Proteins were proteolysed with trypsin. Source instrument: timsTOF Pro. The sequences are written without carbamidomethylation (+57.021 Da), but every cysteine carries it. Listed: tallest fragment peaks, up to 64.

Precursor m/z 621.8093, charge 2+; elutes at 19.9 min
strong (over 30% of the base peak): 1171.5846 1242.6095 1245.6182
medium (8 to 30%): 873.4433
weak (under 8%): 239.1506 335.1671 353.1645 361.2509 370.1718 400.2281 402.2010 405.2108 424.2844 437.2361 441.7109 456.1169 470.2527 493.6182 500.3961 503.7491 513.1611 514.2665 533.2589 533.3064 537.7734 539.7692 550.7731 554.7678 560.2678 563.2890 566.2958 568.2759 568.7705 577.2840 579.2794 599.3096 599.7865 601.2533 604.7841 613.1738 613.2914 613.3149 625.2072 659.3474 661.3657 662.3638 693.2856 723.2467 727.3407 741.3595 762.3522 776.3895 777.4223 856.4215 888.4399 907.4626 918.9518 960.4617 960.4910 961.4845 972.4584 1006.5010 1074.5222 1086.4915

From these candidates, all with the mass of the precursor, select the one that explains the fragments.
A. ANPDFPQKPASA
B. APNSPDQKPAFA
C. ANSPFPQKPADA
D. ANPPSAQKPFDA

APNSPDQKPAFA, choice B. The matched b and y ions number 3 for A, 13 for B, 4 for C and 4 for D.

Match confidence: near certain
Peak annotations:
mz,ion
405.2108,y4
533.3064,y5
661.3657,y6
776.3895,y7
873.4433,y8
960.4910,y9
1074.5222,y10
537.7734,y10^2+
1171.5846,y11
370.1718,b4
1006.5010,b10
503.7491,b10^2+
577.2840,b11^2+
856.4215,y8-NH3
693.2856,b7-NH3
568.2759,b11-H2O^2+
568.7705,b11-NH3^2+
613.2914,precursor-NH3^2+
1242.6095,precursor
566.2958,int(PDQKP)